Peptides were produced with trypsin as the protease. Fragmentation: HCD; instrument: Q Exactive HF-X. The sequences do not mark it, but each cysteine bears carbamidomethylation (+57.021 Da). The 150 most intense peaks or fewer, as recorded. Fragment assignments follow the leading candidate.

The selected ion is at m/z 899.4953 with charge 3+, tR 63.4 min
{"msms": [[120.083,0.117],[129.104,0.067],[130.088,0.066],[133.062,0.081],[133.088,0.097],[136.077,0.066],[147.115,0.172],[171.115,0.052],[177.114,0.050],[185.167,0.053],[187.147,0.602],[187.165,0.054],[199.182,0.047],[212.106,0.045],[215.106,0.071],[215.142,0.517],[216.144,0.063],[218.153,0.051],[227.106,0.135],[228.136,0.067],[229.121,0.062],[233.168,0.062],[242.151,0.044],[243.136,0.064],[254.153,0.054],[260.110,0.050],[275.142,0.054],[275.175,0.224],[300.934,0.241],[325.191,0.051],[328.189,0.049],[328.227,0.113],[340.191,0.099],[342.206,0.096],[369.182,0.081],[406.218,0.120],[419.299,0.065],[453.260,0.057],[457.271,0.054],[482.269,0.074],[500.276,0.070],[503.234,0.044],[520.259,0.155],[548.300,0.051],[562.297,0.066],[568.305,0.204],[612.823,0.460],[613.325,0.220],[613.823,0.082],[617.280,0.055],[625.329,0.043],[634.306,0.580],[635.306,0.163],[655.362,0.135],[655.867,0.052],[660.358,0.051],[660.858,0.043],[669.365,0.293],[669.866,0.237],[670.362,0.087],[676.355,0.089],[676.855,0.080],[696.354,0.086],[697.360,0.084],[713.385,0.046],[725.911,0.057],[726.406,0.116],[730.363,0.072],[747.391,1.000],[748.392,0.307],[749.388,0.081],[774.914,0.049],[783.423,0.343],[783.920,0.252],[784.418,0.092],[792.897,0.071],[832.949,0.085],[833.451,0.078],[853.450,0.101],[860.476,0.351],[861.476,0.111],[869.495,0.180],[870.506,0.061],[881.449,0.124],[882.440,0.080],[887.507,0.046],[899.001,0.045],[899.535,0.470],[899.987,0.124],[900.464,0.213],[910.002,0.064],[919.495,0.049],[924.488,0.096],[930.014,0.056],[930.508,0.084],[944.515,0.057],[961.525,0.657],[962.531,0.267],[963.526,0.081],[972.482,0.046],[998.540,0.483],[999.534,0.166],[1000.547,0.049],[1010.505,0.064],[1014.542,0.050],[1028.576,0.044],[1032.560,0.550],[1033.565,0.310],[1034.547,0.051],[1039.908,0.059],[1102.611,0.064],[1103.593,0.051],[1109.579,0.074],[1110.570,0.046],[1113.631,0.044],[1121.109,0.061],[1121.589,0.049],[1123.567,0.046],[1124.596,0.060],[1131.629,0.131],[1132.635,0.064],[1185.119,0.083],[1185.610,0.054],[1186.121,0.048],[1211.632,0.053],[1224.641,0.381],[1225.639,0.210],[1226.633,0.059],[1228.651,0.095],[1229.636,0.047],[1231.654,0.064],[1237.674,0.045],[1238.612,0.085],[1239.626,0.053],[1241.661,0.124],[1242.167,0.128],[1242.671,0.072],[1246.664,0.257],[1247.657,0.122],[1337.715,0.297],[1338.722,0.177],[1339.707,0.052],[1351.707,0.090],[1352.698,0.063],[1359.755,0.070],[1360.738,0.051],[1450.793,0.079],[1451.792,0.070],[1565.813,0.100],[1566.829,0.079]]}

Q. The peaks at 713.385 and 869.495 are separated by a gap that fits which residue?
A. The separation is 156.110, consistent with arginine (R) at residue mass 156.101.

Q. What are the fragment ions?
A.
| m/z | ion |
|---|---|
| 129.104 | y1-H2O |
| 130.088 | y1-NH3 |
| 147.115 | y1 |
| 171.115 | internal VA |
| 187.147 | a2 |
| 215.106 | internal DV |
| 215.142 | b2 |
| 216.144 | b2 iso1 |
| 218.153 | y2 |
| 227.106 | internal EP |
| 228.136 | internal LN |
| 229.121 | internal ID |
| 243.136 | internal IE |
| 260.110 | internal MGA |
| 275.175 | y3 |
| 328.189 | internal IDV |
| 328.227 | b3 |
| 340.191 | internal PEI |
| 342.206 | internal IID |
| 406.218 | y4 |
| 457.271 | b4 |
| 503.234 | y5-NH3 |
| 520.259 | y5 |
| 548.300 | b10²⁺ |
| 568.305 | internal PEIID |
| 612.823 | b11²⁺ |
| 613.325 | b11²⁺ iso1 |
| 613.823 | b11²⁺ iso2 |
| 617.280 | y6-NH3 |
| 625.329 | b6-NH3 |
| 634.306 | y6 |
| 635.306 | y6 iso1 |
| 660.358 | b12-H2O²⁺ |
| 660.858 | b12-H2O²⁺ iso1 |
| 669.365 | b12²⁺ |
| 669.866 | b12²⁺ iso1 |
| 670.362 | b12²⁺ iso2 |
| 713.385 | b7 |
| 725.911 | b13²⁺ |
| 730.363 | y7-NH3 |
| 747.391 | y7 |
| 748.392 | y7 iso1 |
| 774.914 | b14-NH3²⁺ |
| 783.423 | b14²⁺ |
| 783.920 | b14²⁺ iso1 |
| 784.418 | b14²⁺ iso2 |
| 832.949 | b15²⁺ |
| 833.451 | b15²⁺ iso1 |
| 860.476 | y8 |
| 861.476 | y8 iso1 |
| 869.495 | b8 |
| 870.506 | b8 iso1 |
| 910.002 | b17-H2O²⁺ |
| 961.525 | y9 |
| 962.531 | y9 iso1 |
| 963.526 | y9 iso2 |
| 998.540 | b9 |
| 1014.542 | y10-H2O |
| 1032.560 | y10 |
| 1033.565 | y10 iso1 |
| 1113.631 | y11-H2O |
| 1131.629 | y11 |
| 1132.635 | y11 iso1 |
| 1185.119 | y22²⁺ |
| 1224.641 | b11 |
| 1225.639 | b11 iso1 |
| 1226.633 | b11 iso2 |
| 1228.651 | y12-H2O |
| 1229.636 | y12-NH3 |
| 1231.654 | b23-NH3²⁺ |
| 1241.661 | y23²⁺ |
| 1242.167 | y23²⁺ iso1 |
| 1242.671 | y23²⁺ iso2 |
| 1246.664 | y12 |
| 1247.657 | y12 iso1 |
| 1337.715 | b12 |
| 1338.722 | b12 iso1 |
| 1359.755 | y13 |
| 1450.793 | b13 |
| 1451.792 | b13 iso1 |

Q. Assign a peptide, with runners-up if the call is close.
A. TIIENAAREPEIIDVATLLNNMGAK - very high

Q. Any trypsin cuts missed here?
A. 1: after R8.